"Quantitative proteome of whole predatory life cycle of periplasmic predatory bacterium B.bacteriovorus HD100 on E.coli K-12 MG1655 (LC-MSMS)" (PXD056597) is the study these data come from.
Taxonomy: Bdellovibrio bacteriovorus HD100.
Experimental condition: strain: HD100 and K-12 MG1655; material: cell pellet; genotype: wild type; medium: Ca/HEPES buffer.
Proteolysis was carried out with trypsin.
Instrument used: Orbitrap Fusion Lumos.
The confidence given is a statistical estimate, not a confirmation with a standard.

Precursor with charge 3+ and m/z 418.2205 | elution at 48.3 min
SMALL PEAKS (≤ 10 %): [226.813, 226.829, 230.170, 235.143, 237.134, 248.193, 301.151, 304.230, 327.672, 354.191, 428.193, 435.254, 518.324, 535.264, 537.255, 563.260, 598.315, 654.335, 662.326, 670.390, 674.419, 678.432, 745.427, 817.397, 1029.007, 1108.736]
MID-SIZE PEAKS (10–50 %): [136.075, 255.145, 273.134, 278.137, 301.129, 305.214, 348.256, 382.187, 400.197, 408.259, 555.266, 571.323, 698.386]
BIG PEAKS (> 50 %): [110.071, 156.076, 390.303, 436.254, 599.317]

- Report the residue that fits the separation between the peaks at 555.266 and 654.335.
  With a residue mass of 99.068, valine (V) matches the gap of 99.069.

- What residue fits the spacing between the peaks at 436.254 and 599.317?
  It works out to 163.063, which fits tyrosine (Y) (residue mass 163.063).

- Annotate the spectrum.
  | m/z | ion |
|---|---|
| 156.076 | y1 |
| 255.145 | y2 |
| 555.266 | y4 |
| 278.137 | y4(2+) |
| 654.335 | y5 |
| 327.672 | y5(2+) |
| 817.397 | y6 |
| 436.254 | b1 |
| 599.317 | b2 |
| 698.386 | b3 |
| 237.134 | y2-18 |
| 400.197 | y3-18 |
| 537.255 | y4-18 |
| 408.259 | a1 |
| 571.323 | a2 |
| 670.390 | a3 |
| 273.134 | int(HY-28) |
| 301.129 | int(HY) |
| 563.260 | int(YVHY) |
| 110.071 | immonium H |
| 136.075 | immonium Y |
| 305.214 | intact tag |

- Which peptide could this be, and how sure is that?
  - [TMTpro]-MYVHYVH (0.99)

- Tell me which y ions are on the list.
  y1, y2, y4, y5 and y6.

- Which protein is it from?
  SAM-dependent methyltransferase (Bd3292, Q6MI77), residues 428 to 434.

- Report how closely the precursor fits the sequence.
  That is an error of +0.1 ppm, since the calculated m/z is 418.2204.